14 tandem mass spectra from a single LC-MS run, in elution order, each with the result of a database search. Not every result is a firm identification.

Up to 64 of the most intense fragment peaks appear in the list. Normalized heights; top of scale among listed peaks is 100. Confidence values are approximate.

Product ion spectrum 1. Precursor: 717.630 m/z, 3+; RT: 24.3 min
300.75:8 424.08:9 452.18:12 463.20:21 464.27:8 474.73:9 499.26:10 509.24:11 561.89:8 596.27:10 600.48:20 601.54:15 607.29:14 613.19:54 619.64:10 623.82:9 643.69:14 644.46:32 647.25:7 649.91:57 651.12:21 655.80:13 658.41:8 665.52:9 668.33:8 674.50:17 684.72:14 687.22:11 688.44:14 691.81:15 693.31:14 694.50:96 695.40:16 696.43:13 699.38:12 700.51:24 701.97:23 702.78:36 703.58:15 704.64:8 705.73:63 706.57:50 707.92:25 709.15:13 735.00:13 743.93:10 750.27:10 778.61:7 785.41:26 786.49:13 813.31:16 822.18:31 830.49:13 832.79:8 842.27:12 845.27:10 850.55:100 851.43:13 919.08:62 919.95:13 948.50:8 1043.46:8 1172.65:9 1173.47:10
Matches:
1. GEQHGSSSGSS[+27.9949]SSYGQHGSGSR [25%]
2. GEQHGSSS[+27.9949]GSSSSYGQHGSGSR [15%]
3. GEQHGSSSGS[+27.9949]SSSYGQHGSGSR [15%]
4. GEQHGSSSGSSS[+27.9949]SYGQHGSGSR [10%]
5. something else [35%]
Ion assignments, assuming the first: {"y6++": 300.75, "b4": 452.18, "y5": 463.20, "y5 isotope": 464.27, "y9++": 474.73, "b5": 509.24, "y11++": 561.89, "b6": 596.27, "y6": 600.48, "y19+++": 613.19, "y12++": 619.64, "y20+++": 655.80, "y15++": 735.00, "y16++": 778.61, "y8": 785.41, "y8 isotope": 786.49, "y17++": 822.18, "b17++": 845.27, "y18++": 850.55, "y19++": 919.08, "y9": 948.50}

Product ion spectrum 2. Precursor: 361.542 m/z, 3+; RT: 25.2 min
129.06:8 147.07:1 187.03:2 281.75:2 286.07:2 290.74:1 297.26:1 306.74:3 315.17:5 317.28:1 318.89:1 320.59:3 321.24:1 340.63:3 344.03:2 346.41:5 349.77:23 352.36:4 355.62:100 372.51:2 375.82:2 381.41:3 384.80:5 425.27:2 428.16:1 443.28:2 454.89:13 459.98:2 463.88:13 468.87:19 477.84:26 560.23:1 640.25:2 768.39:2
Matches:
1. [+27.9949]-KFQAHKPAK [75%]
2. something else [25%]
Ion assignments: {"y3": 315.17, "b5++": 320.59, "p-H2O+++": 355.62, "b6++": 384.80, "y4": 443.28, "y8-H2O++": 454.89, "y8++": 463.88, "b8++": 468.87, "b5": 640.25, "b6": 768.39}

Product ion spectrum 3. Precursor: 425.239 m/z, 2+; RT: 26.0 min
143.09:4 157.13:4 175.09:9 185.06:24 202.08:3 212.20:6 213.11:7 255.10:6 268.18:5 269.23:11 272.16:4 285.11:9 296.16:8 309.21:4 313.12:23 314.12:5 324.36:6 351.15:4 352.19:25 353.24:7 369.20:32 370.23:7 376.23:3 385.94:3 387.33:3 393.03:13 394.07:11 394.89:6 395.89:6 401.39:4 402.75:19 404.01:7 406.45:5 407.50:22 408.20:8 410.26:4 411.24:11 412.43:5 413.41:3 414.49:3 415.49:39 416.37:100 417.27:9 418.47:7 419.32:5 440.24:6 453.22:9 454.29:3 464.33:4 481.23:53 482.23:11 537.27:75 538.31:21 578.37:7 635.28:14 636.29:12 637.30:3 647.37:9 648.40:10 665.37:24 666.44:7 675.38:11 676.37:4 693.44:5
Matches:
1. [+27.9949]-RQPAPPR [90%]
Protein: Large ribosomal subunit protein eL21 (RPL21, P46778)
Residues: 130-136
Ion assignments: {"y1": 175.09, "b1": 185.06, "y2-NH3": 255.10, "y5++": 269.23, "y2": 272.16, "a2": 285.11, "b2-NH3": 296.16, "b2": 313.12, "y3-H2O": 351.15, "y3-NH3": 352.19, "y3-NH3 isotope": 353.24, "y3": 369.20, "y3 isotope": 370.23, "b3": 410.26, "p-H2O++": 416.37, "y4": 440.24, "a4": 453.22, "b4": 481.23, "b4 isotope": 482.23, "y5": 537.27, "y5 isotope": 538.31, "b5": 578.37, "a6 or y6-H2O": 647.37, "y6": 665.37, "y6 isotope": 666.44, "b6": 675.38, "b6 isotope": 676.37}

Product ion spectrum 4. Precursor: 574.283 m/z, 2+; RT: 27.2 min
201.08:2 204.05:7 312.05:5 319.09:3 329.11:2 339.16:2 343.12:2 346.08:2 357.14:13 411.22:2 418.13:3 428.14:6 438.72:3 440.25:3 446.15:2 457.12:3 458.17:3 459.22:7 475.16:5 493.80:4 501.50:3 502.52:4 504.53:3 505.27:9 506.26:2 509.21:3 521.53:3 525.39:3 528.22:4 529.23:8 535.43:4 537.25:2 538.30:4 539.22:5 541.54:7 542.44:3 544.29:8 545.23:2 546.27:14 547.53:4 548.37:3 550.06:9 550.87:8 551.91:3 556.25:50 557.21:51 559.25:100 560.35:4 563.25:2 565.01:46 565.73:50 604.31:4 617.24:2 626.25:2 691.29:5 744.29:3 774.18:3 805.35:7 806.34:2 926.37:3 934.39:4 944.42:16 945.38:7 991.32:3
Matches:
1. [+27.9949]-KGENSVSVDGK [85%]
2. K[+27.9949]GENSVSVDGK [5%]
Protein: AP-3 complex subunit delta-1 (AP3D1, O14617)
Residues: 1122-1132
Ion assignments, assuming the first: {"y2": 204.05, "y3": 319.09, "b3": 343.12, "b7-NH3++ or b7-H2O++": 357.14, "y4": 418.13, "b4-NH3": 440.25, "b4": 457.12, "y5": 505.27, "y5 isotope": 506.26, "b5": 544.29, "b5 isotope": 545.23, "p-H2O++": 565.73, "y6": 604.31, "b6-NH3": 626.25, "y7": 691.29, "y8": 805.35, "y8 isotope": 806.34, "b9-H2O": 926.37, "y9": 934.39, "b9": 944.42, "b9 isotope": 945.38}

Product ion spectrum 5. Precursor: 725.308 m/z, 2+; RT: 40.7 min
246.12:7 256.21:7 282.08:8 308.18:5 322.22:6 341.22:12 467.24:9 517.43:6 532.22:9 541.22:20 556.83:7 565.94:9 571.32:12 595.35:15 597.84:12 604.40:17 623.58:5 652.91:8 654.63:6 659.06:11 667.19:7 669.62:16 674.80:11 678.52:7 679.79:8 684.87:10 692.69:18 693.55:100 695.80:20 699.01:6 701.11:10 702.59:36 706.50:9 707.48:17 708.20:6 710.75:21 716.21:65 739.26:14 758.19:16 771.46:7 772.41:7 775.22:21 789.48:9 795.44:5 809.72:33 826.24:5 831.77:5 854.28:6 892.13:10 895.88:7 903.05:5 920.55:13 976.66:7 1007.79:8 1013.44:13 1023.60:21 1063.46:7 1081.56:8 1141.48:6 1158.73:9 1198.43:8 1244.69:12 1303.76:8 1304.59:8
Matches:
1. [+27.9949]-AVGIWHC[+57.0215]GSC[+57.0215]M[+15.9949]K [80%]
2. something else [20%]
Ion assignments: {"b3": 256.21, "a4": 341.22, "y4": 541.22, "y9++": 597.84, "p-H2O++": 716.21, "y6": 758.19, "y8-H2O": 1063.46, "y8": 1081.56}

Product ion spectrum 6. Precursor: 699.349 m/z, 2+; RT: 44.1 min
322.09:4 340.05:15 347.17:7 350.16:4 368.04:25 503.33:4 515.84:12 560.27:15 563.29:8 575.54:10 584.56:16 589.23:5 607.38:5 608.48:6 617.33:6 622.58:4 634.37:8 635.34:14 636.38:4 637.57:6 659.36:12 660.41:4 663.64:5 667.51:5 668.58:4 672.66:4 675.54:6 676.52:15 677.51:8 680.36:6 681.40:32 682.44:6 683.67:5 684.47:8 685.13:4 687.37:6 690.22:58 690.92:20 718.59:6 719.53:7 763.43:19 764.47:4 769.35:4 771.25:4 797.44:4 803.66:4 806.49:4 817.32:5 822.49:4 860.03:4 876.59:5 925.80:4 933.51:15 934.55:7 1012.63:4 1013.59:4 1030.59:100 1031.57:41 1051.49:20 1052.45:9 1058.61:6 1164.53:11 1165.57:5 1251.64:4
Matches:
1. [+27.9949]-SDHPGISITDLSK [70%]
2. S[+27.9949]DHPGISITDLSK [20%]
Protein: FACT complex subunit SSRP1 (SSRP1, Q08945)
Residues: 567-579
Ion assignments, assuming the first: {"a3": 340.05, "y3": 347.17, "b3-H2O": 350.16, "b3": 368.04, "y10++": 515.84, "y5": 563.29, "y11-H2O++": 575.54, "y11++": 584.56, "b6": 635.34, "b6 isotope": 636.38, "y6-NH3": 659.36, "y6-NH3 isotope": 660.41, "y6": 676.52, "y6 isotope": 677.51, "p-H2O++": 690.22, "y7": 763.43, "y7 isotope": 764.47, "b8-H2O": 817.32, "y8": 876.59, "y9": 933.51, "y9 isotope": 934.55, "y10-H2O": 1012.63, "y10-NH3": 1013.59, "y10": 1030.59, "y10 isotope": 1031.57, "b10": 1051.49, "b10 isotope": 1052.45, "b11": 1164.53, "b11 isotope": 1165.57, "b12": 1251.64}

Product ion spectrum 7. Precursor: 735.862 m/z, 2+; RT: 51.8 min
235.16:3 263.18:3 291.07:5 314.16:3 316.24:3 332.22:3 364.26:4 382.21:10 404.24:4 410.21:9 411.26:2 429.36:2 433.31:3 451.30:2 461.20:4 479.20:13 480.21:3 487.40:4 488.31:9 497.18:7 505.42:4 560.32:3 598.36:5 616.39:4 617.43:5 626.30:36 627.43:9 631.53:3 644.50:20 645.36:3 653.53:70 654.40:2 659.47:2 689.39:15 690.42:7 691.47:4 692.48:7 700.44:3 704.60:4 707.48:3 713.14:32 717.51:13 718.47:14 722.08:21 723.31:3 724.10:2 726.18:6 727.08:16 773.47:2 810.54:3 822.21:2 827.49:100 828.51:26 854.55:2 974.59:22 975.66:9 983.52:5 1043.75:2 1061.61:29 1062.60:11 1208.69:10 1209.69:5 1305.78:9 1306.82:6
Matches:
1. [+27.9949]-HPFSFPLENQAR [90%]
Protein: Myb-binding protein 1A (MYBBP1A, Q9BQG0)
Residues: 499-510
Ion assignments: {"a2": 235.16, "b2": 263.18, "a3": 382.21, "b3": 410.21, "b3 isotope": 411.26, "b4-H2O": 479.20, "y4": 488.31, "b4": 497.18, "a5": 616.39, "y5": 617.43, "b5-H2O": 626.30, "b5-H2O isotope": 627.43, "b5 or y11-H2O++": 644.50, "y11++": 653.53, "p-H2O++": 727.08, "y7-NH3": 810.54, "y7": 827.49, "y7 isotope": 828.51, "b7": 854.55, "y8": 974.59, "y8 isotope": 975.66, "b8": 983.52, "y9": 1061.61, "y9 isotope": 1062.60, "y10": 1208.69, "y10 isotope": 1209.69, "y11": 1305.78, "y11 isotope": 1306.82}

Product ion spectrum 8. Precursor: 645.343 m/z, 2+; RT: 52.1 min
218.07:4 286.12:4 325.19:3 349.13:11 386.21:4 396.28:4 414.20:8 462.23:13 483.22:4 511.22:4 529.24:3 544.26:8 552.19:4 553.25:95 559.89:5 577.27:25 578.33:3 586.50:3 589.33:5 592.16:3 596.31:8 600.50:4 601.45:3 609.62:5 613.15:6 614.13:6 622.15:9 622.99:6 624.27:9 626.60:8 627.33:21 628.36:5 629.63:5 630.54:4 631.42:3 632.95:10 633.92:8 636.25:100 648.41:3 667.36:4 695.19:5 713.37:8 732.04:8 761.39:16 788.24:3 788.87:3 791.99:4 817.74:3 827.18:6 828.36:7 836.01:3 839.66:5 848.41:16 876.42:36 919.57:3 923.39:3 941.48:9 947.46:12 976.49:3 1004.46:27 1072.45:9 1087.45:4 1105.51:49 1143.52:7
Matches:
1. AITGAS[+27.9949]LADIMAK [90%]
Protein: Large ribosomal subunit protein eL24 (RPL24, P83731)
Residues: 81-93
Ion assignments: {"y2": 218.07, "b3": 286.12, "b4-H2O": 325.19, "y3": 349.13, "a5": 386.21, "b5-H2O": 396.28, "b5": 414.20, "y4": 462.23, "b6-H2O": 511.22, "b6": 529.24, "y11++": 553.25, "y5": 577.27, "y5 isotope": 578.33, "b7-H2O": 624.27, "p-H2O++": 636.25, "y6": 648.41, "b8": 713.37, "y7": 761.39, "b9": 828.36, "y8": 876.42, "b10-H2O": 923.39, "b10": 941.48, "y9": 947.46, "y10": 1004.46, "b11": 1072.45, "y11-H2O": 1087.45, "y11": 1105.51, "b12": 1143.52}

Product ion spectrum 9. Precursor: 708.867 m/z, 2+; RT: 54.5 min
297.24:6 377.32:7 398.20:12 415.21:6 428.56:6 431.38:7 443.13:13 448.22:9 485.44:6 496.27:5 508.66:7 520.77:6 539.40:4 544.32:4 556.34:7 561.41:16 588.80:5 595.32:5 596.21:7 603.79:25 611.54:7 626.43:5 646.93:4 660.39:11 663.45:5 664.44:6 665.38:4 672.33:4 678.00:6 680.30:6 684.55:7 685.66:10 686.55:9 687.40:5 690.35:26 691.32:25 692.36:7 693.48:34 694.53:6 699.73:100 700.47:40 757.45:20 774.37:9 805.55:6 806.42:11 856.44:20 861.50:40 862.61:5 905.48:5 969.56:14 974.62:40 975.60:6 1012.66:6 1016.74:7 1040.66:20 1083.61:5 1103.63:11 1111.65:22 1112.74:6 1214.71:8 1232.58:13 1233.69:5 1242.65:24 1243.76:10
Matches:
1. [+27.9949]-REELSNVLAAMR [85%]
2. something else [15%]
Protein: Large ribosomal subunit protein eL36 (RPL36, Q9Y3U8)
Residues: 87-98
Ion assignments: {"b2-NH3": 297.24, "y3": 377.32, "a3": 415.21, "b3": 443.13, "y4": 448.22, "b4-NH3": 539.40, "y5-NH3": 544.32, "b4": 556.34, "y5": 561.41, "b5-NH3": 626.43, "y6": 660.39, "p-H2O++": 699.73, "b6 or y7-NH3": 757.45, "y7": 774.37, "b7": 856.44, "y8": 861.50, "y8 isotope": 862.61, "b8": 969.56, "y9": 974.62, "y9 isotope": 975.60, "a9": 1012.66, "b9": 1040.66, "a10": 1083.61, "y10": 1103.63, "b10": 1111.65, "b10 isotope": 1112.74, "y11": 1232.58, "y11 isotope": 1233.69, "b11": 1242.65, "b11 isotope": 1243.76}

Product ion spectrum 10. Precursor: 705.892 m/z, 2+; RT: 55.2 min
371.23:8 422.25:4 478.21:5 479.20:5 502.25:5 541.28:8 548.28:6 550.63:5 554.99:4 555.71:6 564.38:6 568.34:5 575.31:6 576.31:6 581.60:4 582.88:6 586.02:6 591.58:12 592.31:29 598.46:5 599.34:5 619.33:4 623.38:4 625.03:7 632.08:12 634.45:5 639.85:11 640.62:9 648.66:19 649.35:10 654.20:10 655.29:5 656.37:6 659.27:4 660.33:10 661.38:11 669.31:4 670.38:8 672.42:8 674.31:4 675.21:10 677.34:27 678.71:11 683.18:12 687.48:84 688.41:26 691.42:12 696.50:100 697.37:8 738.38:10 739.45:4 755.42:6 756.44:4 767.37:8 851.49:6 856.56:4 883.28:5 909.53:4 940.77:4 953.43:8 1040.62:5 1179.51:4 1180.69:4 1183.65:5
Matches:
1. [+27.9949]-LATQLTGPVMPVR [25%]
2. something else [75%]
Ion assignments: {"y3": 371.23, "y4": 502.25, "b6": 656.37, "y7-NH3": 738.38, "y7-NH3 isotope": 739.45, "y7": 755.42, "y8": 856.56, "b9": 909.53, "b10": 1040.62, "y11-H2O": 1180.69}

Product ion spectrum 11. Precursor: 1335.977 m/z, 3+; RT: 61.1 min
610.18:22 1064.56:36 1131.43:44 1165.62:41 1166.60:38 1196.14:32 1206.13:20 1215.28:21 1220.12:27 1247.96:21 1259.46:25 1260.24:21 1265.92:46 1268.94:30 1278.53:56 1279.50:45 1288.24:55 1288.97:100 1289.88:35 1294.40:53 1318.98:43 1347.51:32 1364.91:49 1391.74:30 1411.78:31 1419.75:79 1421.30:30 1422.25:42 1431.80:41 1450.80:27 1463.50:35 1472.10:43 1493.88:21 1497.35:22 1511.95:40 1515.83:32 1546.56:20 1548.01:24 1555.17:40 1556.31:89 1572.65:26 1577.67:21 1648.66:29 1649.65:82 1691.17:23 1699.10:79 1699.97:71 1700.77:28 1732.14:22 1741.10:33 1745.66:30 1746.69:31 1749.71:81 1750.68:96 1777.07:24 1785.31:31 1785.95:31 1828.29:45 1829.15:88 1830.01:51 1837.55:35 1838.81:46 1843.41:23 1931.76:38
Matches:
1. [+27.9949]-NAHSATTWSGQYVGGAEARINTQWLLTSGTTEANAWK [15%]
2. NAHS[+27.9949]ATTWSGQYVGGAEARINTQWLLTSGTTEANAWK [10%]
3. something else [75%]
Ion assignments, assuming the first: {"b6": 610.18, "y10": 1064.56, "y20++": 1131.43, "y11": 1165.62, "y11 isotope": 1166.60, "b23-H2O++": 1206.13, "b23++": 1215.28, "y12": 1278.53, "y12 isotope": 1279.50, "y24++": 1288.24, "b25++": 1364.91, "y13": 1391.74, "b26++": 1421.30, "b13": 1431.80, "b27++": 1472.10, "y28++": 1511.95, "y29-H2O++": 1546.56, "y29++": 1555.17, "y14": 1577.67, "y30++": 1648.66, "y31++": 1699.10, "b17": 1745.66, "b17 isotope": 1746.69, "y32++": 1749.71, "y33++": 1785.31, "b35++": 1837.55}

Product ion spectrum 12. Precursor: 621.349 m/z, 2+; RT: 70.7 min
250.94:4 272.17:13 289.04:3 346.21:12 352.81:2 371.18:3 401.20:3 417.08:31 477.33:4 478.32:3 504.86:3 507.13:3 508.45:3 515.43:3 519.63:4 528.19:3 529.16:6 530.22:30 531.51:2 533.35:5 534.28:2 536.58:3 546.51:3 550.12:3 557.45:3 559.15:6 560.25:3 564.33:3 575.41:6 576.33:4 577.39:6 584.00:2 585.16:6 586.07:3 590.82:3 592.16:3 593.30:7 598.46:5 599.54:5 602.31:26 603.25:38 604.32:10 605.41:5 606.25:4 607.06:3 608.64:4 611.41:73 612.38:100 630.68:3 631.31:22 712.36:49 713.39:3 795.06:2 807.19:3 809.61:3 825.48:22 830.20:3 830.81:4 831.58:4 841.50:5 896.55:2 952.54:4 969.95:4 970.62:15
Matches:
1. [+27.9949]-LFGALTPLEPR [90%]
Protein: AP-3 complex subunit delta-1 (AP3D1, O14617)
Residues: 244-254
Ion assignments: {"y2": 272.17, "b3": 346.21, "y3": 401.20, "b4": 417.08, "b5": 530.22, "y5-H2O": 593.30, "y5": 611.41, "p-H2O++": 612.38, "b6": 631.31, "y6": 712.36, "y6 isotope": 713.39, "y7": 825.48, "b8": 841.50, "y8": 896.55, "b9-H2O": 952.54, "b9": 970.62}

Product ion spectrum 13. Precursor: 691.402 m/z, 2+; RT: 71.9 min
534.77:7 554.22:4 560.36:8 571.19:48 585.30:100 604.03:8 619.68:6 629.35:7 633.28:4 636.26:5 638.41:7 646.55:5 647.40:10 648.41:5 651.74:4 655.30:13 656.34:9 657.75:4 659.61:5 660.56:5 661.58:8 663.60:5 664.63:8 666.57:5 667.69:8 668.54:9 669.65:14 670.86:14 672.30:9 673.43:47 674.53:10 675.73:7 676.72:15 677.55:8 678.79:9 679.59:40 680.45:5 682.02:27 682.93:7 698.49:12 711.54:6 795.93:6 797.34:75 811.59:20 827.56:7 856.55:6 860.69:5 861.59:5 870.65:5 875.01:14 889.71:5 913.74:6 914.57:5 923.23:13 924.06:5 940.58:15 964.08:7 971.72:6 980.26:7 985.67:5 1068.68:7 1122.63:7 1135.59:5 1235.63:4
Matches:
1. [+27.9949]-ATLQEILPEVLK [70%]
2. AT[+27.9949]LQEILPEVLK [15%]
3. something else [15%]
Protein: Myb-binding protein 1A (MYBBP1A, Q9BQG0)
Residues: 191-202
Ion assignments, assuming the first: {"b5-NH3": 554.22, "b5": 571.19, "y5": 585.30, "y6": 698.49, "b7": 797.34, "y7": 811.59, "y8": 940.58, "y9": 1068.68, "b10": 1122.63, "b11": 1235.63}

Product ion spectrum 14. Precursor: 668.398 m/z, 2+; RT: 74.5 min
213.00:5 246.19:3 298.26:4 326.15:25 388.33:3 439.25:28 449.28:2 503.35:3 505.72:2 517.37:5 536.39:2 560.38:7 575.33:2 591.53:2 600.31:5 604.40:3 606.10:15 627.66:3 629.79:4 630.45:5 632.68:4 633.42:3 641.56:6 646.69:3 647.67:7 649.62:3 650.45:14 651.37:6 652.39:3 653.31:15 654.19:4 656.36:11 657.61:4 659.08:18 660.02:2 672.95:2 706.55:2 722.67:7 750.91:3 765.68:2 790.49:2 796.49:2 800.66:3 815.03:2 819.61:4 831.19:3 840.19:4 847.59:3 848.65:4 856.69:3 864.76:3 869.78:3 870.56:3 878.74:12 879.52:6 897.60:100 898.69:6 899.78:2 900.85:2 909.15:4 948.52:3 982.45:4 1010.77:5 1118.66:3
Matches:
1. [+27.9949]-SPLLPAVLEGLAK [80%]
2. S[+27.9949]PLLPAVLEGLAK [5%]
Protein: Nucleolar complex protein 3 homolog (NOC3L, Q8WTT2)
Residues: 512-524
Ion assignments, assuming the first: {"b2": 213.00, "a3": 298.26, "b3": 326.15, "y4": 388.33, "b4": 439.25, "y5": 517.37, "b5": 536.39, "y6": 630.45, "p-H2O++": 659.08, "b7": 706.55, "y8": 800.66, "b8": 819.61, "y9": 897.60, "y9 isotope": 898.69, "b9": 948.52, "y10": 1010.77, "b11": 1118.66}

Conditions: Derived from Homo sapiens. The sample: strain: JVM-3; material: cells; treatment: Siglec-7(R124A)-Fc binding-deficient control bait; extract: streptavidin pull-down of proximity-biotinylated proteins. Enzymatic digestion was performed using trypsin. Setup: LTQ Orbitrap Elite, CID. Fragment masses are of low resolution, good to about 0.5 m/z.